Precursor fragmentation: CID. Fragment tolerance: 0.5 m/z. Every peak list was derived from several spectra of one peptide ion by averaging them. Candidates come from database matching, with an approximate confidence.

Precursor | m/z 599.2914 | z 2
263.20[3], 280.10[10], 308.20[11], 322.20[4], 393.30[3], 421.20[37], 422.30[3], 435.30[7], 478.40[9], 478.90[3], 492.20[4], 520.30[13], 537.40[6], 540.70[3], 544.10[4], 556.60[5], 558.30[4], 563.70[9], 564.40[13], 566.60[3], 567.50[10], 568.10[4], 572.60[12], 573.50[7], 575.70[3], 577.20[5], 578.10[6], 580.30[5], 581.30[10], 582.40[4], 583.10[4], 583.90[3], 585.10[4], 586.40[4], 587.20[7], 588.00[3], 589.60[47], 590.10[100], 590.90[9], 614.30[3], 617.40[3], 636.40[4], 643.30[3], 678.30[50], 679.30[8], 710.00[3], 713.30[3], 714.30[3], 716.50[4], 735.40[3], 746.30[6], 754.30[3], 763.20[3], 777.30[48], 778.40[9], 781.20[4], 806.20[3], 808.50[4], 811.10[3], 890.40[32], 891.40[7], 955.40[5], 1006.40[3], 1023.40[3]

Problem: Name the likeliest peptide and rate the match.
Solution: C[Carbamidomethyl]FIVNELM[Oxidation]R
How sure: confident, 99%

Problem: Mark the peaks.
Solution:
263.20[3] none, 280.10[10] a2, 308.20[11] b2, 322.20[4] y2, 393.30[3] a3, 421.20[37] b3, 422.30[3] b3 M+1, 435.30[7] y3, 478.40[9] none, 478.90[3] none, 492.20[4] none, 520.30[13] b4, 537.40[6] none, 540.70[3] none, 544.10[4] none, 556.60[5] none, 558.30[4] none, 563.70[9] none, 564.40[13] y4, 566.60[3] none, 567.50[10] none, 568.10[4] none, 572.60[12] none, 573.50[7] none, 575.70[3] none, 577.20[5] none, 578.10[6] none, 580.30[5] none, 581.30[10] none, 582.40[4] none, 583.10[4] none, 583.90[3] none, 585.10[4] none, 586.40[4] none, 587.20[7] none, 588.00[3] none, 589.60[47] none, 590.10[100] prec-H2O²⁺, 590.90[9] none, 614.30[3] none, 617.40[3] b5-NH3, 636.40[4] none, 643.30[3] none, 678.30[50] y5, 679.30[8] y5 M+1, 710.00[3] none, 713.30[3] none, 714.30[3] none, 716.50[4] none, 735.40[3] none, 746.30[6] b6-NH3, 754.30[3] none, 763.20[3] none, 777.30[48] y6, 778.40[9] y6 M+1, 781.20[4] none, 806.20[3] none, 808.50[4] none, 811.10[3] none, 890.40[32] y7, 891.40[7] y7 M+1, 955.40[5] none, 1006.40[3] b8-NH3, 1023.40[3] b8

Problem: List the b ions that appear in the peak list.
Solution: b2, b3, b4 and b8.

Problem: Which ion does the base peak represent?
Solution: For m/z 590.10, the assignment is prec-H2O²⁺: the whole peptide after loss of water.